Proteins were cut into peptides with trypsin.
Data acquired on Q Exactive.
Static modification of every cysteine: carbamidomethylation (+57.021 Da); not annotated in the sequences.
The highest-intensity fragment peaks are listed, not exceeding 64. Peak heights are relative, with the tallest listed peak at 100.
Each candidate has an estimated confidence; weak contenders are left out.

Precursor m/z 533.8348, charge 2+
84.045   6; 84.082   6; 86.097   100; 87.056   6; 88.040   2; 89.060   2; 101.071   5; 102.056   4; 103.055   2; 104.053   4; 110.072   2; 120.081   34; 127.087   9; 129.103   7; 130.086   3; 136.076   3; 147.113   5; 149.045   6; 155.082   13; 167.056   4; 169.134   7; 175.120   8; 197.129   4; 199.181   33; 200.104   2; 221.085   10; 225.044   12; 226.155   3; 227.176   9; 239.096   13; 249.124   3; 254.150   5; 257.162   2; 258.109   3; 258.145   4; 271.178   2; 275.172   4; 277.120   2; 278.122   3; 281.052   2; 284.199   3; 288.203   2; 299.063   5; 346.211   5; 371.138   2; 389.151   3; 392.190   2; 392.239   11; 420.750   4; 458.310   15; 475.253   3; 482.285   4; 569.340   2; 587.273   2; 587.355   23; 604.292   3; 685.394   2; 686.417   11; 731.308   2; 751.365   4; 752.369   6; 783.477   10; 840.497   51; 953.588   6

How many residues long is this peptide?
10 residues long.

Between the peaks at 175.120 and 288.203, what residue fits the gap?
The gap amounts to 113.083; the matching residue is leucine or isoleucine (L/I) at residue mass 113.084.

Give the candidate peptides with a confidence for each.
LLGPVEGILR
Confidence: very high
Not ruled out: none found

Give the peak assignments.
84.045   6 imm E-H2O; 84.082   6 n/a; 86.097   100 imm L/I; 87.056   6 n/a; 88.040   2 n/a; 89.060   2 n/a; 101.071   5 n/a; 102.056   4 imm E; 103.055   2 n/a; 104.053   4 n/a; 110.072   2 n/a; 120.081   34 n/a; 127.087   9 int(GP-CO); 129.103   7 n/a; 130.086   3 n/a; 136.076   3 n/a; 147.113   5 n/a; 149.045   6 n/a; 155.082   13 int(GP); 167.056   4 n/a; 169.134   7 int(PV-CO); 175.120   8 y1; 197.129   4 int(PV); 199.181   33 a2; 200.104   2 n/a; 221.085   10 n/a; 225.044   12 n/a; 226.155   3 n/a; 227.176   9 b2; 239.096   13 n/a; 249.124   3 n/a; 254.150   5 int(GPV); 257.162   2 n/a; 258.109   3 n/a; 258.145   4 n/a; 271.178   2 y2-NH3; 275.172   4 n/a; 277.120   2 n/a; 278.122   3 n/a; 281.052   2 n/a; 284.199   3 b3; 288.203   2 y2; 299.063   5 n/a; 346.211   5 n/a; 371.138   2 n/a; 389.151   3 n/a; 392.190   2 n/a; 392.239   11 y7++; 420.750   4 y8++; 458.310   15 y4; 475.253   3 n/a; 482.285   4 n/a; 569.340   2 y5-H2O; 587.273   2 n/a; 587.355   23 y5; 604.292   3 n/a; 685.394   2 n/a; 686.417   11 y6; 731.308   2 n/a; 751.365   4 n/a; 752.369   6 n/a; 783.477   10 y7; 840.497   51 y8; 953.588   6 y9
Probably co-isolated: QEMLDNIFEEAQK, charge 3, m/z 532.25; its peaks: 147.11 y1, 258.11 b2, 275.17 y2, 346.21 y3, 389.15 b3, 475.25 y4, 604.29 y5, 731.31 b6, 751.37 y6